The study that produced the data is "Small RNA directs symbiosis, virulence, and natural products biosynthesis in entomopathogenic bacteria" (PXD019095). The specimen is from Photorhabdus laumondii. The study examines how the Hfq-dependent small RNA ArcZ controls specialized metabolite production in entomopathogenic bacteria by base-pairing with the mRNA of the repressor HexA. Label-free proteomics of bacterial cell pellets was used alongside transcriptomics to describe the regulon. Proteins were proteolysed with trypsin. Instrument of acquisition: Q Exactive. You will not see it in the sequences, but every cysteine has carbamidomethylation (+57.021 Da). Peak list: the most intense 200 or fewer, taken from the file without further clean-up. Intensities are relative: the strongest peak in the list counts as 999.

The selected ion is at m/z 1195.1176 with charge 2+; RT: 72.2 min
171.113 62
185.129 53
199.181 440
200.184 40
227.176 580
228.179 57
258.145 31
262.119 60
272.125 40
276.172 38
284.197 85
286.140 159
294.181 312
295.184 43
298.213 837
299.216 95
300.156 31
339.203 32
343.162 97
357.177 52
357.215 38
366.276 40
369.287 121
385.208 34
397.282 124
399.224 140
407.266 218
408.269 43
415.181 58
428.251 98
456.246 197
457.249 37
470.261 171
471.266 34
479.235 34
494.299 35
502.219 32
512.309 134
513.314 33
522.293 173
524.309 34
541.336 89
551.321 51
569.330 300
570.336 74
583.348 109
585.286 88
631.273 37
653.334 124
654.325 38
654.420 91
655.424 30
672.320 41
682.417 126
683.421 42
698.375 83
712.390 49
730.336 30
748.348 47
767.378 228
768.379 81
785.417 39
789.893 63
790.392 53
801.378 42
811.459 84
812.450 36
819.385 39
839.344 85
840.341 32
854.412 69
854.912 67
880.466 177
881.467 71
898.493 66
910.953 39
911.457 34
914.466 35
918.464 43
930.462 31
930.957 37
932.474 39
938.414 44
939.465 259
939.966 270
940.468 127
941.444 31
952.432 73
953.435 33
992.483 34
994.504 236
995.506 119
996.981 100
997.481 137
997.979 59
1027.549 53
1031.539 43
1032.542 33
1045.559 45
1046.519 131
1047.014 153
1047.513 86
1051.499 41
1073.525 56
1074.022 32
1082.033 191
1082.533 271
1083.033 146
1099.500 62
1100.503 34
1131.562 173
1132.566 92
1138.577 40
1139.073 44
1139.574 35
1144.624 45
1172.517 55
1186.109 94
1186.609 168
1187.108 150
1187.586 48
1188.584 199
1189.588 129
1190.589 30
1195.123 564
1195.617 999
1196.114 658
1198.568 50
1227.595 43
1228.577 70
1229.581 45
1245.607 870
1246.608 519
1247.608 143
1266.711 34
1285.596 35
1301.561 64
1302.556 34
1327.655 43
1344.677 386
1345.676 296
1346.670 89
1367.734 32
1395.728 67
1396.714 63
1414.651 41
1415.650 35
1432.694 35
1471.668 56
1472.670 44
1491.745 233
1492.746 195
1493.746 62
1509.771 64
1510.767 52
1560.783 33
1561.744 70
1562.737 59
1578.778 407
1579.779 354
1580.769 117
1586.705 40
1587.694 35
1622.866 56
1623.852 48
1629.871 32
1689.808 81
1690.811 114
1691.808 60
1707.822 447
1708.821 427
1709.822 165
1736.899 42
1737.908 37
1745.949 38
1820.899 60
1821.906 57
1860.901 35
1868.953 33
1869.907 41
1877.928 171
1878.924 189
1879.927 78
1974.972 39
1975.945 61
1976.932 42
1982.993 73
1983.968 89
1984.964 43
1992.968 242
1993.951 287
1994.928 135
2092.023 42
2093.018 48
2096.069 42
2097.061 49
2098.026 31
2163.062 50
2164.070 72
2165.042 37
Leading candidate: IIAVDGIESFVGGHNLNMDLFK [near certain, 99%]
PTMs: none | Chemical formula: C108H169N27O32S | Monoisotopic mass: 2388.2148 Da | Precursor error: +2.5 ppm | Intensity explained: 86% | Backbone bonds with an ion: 20 of 21 | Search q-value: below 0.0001 | Protein: Phospholipase (GPY51_04505, A0A6L9JGH1)
Labelled peaks: 294.18: y_2 +FK; 407.27: y_3 +L; 522.29: y_4 +D; 653.33: y_5 +M; 767.38: y_6 +N; 880.47: y_7 +L; 994.50: y_8 +N; 1131.56: y_9 +H; 1188.58: y_10 +G; 1245.61: y_11 +G; 1344.68: y_12 +V; 1491.75: y_13 +F; 1578.78: y_14 +S; 789.89: y_14^2; 1707.82: y_15 +E; 854.41: y_15^2; 1820.90: y_16 +I; 910.95: y_16^2; 1877.93: y_17 +G; 939.47: y_17^2; 1992.97: y_18 +D; 996.98: y_18^2; 2092.02: y_19 +V; 1046.52: y_19^2; 2163.06: y_20 +A; 1082.03: y_20^2; 1138.58: y_21^2 +I; 227.18: b_2 +II; 298.21: b_3 +A; 397.28: b_4 +V; 512.31: b_5 +D; 569.33: b_6 +G; 682.42: b_7 +I; 811.46: b_8 +E; 898.49: b_9 +S; 1045.56: b_10 +F; 1144.62: b_11 +V; 1395.73: b_14 +GGH; 698.38: b_14^2; 1509.77: b_15 +N; 1622.87: b_16 +L; 1736.90: b_17 +N; 2096.07: b_20 +MDL; 276.17: y_2-H2O; 1227.60: y_11-H2O; 1228.58: y_11-NH3; 1327.66: y_12-NH3; 1561.74: y_14-NH3; 1689.81: y_15-H2O; 1860.90: y_17-NH3; 930.46: y_17-H2O^2; 1073.53: y_20-NH3^2; 494.30: b_5-H2O; 551.32: b_6-H2O; 1027.55: b_10-H2O; 199.18: a_2; 369.29: a_4; 541.34: a_6; 654.42: a_7; 1367.73: a_14; 1186.11: parent-H2O^2; 1186.61: parent-NH3^2; 1195.12: parent^2; 171.11: int AV; 185.13: int IA; 272.13: int VDG; 284.20: int IAV; 286.14: int AVD; 300.16: int GIE; 343.16: int AVDG; 385.21: int VDGI; 399.22: int IAVD; 415.18: int DGIE; 479.24: int HNLN; 200.18: a_2 M+1; 228.18: b_2 M+1; 295.18: y_2 M+1; 299.22: b_3 M+1; 408.27: y_3 M+1; 513.31: b_5 M+1; 570.34: b_6 M+1; 655.42: a_7 M+1; 683.42: b_7 M+1; 768.38: y_6 M+1; 790.39: y_14^2 M+1; 812.45: b_8 M+1; 854.91: y_15^2 M+1; 881.47: y_7 M+1; 911.46: y_16^2 M+1; 930.96: y_17-H2O^2 M+1; 939.97: y_17^2 M+1; 940.47: y_17^2 M+2; 995.51: y_8 M+1; 997.48: y_18^2 M+1; 997.98: y_18^2 M+2; 1047.01: y_19^2 M+1; 1047.51: y_19^2 M+2; 1074.02: y_20-NH3^2 M+1; 1082.53: y_20^2 M+1; 1083.03: y_20^2 M+2; 1132.57: y_9 M+1; 1139.07: y_21^2 M+1; 1139.57: y_21^2 M+2; 1187.11: parent-NH3^2 M+1; 1189.59: y_10 M+1; 1190.59: y_10 M+2; 1195.62: parent^2 M+1; 1196.11: parent^2 M+2; 1229.58: y_11-NH3 M+1; 1246.61: y_11 M+1; 1247.61: y_11 M+2; 1345.68: y_12 M+1; 1346.67: y_12 M+2; 1396.71: b_14 M+1; 1492.75: y_13 M+1; 1493.75: y_13 M+2; 1510.77: b_15 M+1; 1562.74: y_14-NH3 M+1; 1579.78: y_14 M+1; 1580.77: y_14 M+2; 1623.85: b_16 M+1; 1690.81: y_15-H2O M+1; 1691.81: y_15-H2O M+2; 1708.82: y_15 M+1; 1709.82: y_15 M+2; 1737.91: b_17 M+1; 1821.91: y_16 M+1; 1878.92: y_17 M+1; 1879.93: y_17 M+2; 1993.95: y_18 M+1; 1994.93: y_18 M+2; 2093.02: y_19 M+1; 2097.06: b_20 M+1; 2164.07: y_20 M+1; 2165.04: y_20 M+2